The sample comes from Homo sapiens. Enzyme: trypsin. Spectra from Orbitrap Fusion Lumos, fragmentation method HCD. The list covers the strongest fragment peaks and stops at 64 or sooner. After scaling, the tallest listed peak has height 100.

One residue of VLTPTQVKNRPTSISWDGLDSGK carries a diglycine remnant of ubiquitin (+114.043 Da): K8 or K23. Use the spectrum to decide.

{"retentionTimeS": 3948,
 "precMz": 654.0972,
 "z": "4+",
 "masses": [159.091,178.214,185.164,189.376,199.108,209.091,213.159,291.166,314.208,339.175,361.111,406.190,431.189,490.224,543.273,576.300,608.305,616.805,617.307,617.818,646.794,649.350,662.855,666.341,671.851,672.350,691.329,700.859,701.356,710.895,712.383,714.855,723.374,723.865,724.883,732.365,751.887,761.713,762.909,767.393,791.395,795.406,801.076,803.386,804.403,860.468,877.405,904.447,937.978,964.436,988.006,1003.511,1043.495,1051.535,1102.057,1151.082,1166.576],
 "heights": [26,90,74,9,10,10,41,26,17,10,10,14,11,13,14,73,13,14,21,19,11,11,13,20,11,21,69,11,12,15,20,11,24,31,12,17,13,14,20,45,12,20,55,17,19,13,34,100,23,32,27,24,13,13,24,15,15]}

Placement on K8 fits y6 at 576.300, y7 at 691.329 and y8 at 877.405; placement on K23 does not. VLTPTQVK[+114.0429]NRPTSISWDGLDSGK, with K8 as the site.

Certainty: 99%
Assigned peaks:
291.166  y3
406.190  y4
576.300  y6
691.329  y7
877.405  y8
964.436  y9
937.978  y16++
1051.535  y18++
701.356  y18+++
1102.057  y19++
767.393  y20+++
801.076  y21+++
213.159  b2
314.208  b3
860.468  b15-NH3++
185.164  a2
199.108  int(TP)
159.091  immonium W